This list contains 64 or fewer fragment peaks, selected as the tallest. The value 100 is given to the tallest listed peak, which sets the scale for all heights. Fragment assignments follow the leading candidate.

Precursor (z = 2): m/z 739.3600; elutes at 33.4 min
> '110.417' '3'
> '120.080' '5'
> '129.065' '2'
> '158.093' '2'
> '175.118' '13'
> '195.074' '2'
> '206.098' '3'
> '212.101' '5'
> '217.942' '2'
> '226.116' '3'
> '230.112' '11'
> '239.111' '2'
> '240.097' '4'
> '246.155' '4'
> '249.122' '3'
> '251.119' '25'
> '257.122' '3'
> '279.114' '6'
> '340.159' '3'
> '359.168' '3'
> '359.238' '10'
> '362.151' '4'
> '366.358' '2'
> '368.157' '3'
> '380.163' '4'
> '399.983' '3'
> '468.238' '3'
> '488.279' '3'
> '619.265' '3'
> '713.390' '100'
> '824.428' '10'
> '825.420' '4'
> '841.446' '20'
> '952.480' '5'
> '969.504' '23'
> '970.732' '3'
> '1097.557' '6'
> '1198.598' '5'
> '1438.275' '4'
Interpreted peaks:
ion	m/z
y_1 +R	175.118
y_2 +A	246.155
y_3 +L	359.238
y_4 +E	488.279
y_6 +PQ	713.390
y_7 +Q	841.446
y_8 +Q	969.504
y_9 +Q	1097.557
b_2 +MF	279.114
b_3 +T	380.163
y_1-NH3	158.093
y_7-NH3	824.428
y_8-NH3	952.480
b_3-H2O	362.151
a_2	251.119
internal-TQ-H2O	212.101
internal-QP	226.116
internal-TQ	230.112
internal-FT	249.122
internal-QQ	257.122
Imm-F	120.080
Matches: {"MFTQQQPQELAR as its M+1 isotope": 0.90}
Formula: C63H101N19O20S
Matched intensity: 82%
Taxon: Homo sapiens
Stretches of unproven order: M1-F2, P7-Q8

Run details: Sampled organism(s): Homo sapiens. Proteolysis: trypsin. MS2 fragmentation method: HCD.